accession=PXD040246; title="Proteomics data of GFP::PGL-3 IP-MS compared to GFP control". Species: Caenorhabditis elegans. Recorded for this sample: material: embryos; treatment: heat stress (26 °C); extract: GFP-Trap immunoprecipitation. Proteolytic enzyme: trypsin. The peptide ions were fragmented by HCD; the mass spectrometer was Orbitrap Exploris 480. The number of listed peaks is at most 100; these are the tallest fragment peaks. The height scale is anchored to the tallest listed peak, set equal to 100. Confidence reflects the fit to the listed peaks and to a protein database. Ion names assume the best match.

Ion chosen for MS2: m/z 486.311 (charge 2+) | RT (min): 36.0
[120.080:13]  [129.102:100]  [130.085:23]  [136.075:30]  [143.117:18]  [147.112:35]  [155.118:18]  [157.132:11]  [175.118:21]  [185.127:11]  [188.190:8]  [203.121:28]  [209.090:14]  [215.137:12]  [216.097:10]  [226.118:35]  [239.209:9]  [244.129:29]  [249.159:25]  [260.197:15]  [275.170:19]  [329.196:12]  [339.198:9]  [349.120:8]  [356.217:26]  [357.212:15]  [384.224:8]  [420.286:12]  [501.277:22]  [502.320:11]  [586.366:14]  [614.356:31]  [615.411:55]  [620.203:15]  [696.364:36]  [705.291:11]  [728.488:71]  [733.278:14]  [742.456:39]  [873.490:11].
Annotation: 129.10 (y1-H2O); 728.49 (y6); 615.41 (y5); 147.11 (y1); 226.12 (b2-H2O); 244.13 (b2); 356.22 (internal-ILE); 130.09 (y1-NH3); 357.21 (b3); 260.20 (y2); 420.29 (y7-NH3^2); 502.32 (y4); 339.20 (b3-H2O)
Peptide call: DKILEIIK [0.98]
Modifications: none; Formula: C45H82N10O13; Calculated mass: 970.6063 Da; Intensity explained: 48%; Bonds covered: 5 of 7; Neutral mass: 970.607 Da; Stretches of unproven order: D1-K2, E5-I6